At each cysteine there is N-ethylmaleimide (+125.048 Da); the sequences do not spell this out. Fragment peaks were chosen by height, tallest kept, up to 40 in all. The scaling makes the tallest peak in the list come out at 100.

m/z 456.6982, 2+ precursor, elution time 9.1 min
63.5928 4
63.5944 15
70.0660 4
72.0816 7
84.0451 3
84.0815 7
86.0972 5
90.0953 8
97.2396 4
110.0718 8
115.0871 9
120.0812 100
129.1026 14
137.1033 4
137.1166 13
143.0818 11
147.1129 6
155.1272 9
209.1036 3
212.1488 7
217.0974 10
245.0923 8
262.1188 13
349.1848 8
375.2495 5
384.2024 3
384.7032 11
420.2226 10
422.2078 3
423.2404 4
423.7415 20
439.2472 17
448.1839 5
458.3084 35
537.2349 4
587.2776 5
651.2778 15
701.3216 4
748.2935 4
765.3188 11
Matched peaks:
147.1129 → y_1
422.2078 → y_3
537.2349 → y_4
651.2778 → y_5
765.3188 → y_6
262.1188 → b_2
129.1026 → y_1-H2O
587.2776 → y_5-CH4SO
701.3216 → y_6-CH4SO
748.2935 → y_6-NH3
245.0923 → b_2-NH3
448.1839 → precursor-NH3^2+
84.0451 → imm Q-NH3
84.0815 → imm K-NH3
120.0812 → imm F
Rank 1: FNNDM[Oxidation]QK (secure, 99%)
Modifications: oxidation on M5 | Monoisotopic mass: 911.3807 Da | Error: +1.2 ppm | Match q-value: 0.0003 | Taxon: Drosophila melanogaster | Residues whose order the peaks leave open: M5-Q6

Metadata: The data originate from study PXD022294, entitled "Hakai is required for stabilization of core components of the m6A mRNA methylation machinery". Biological source: Drosophila melanogaster. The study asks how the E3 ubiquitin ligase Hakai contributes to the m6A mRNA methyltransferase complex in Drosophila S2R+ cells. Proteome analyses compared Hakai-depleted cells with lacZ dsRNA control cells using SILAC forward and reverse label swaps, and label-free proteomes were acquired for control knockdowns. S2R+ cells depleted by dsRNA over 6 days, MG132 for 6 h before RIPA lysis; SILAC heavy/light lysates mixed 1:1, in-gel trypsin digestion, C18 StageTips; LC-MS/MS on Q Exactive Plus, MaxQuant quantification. Conditions of this sample: strain: S2R+; material: cells; silac mix: Hakai knockdown (heavy) vs lacZ control knockdown (light), forward. Protein cleavage by trypsin. Instrument = Q Exactive Plus; fragmentation = HCD.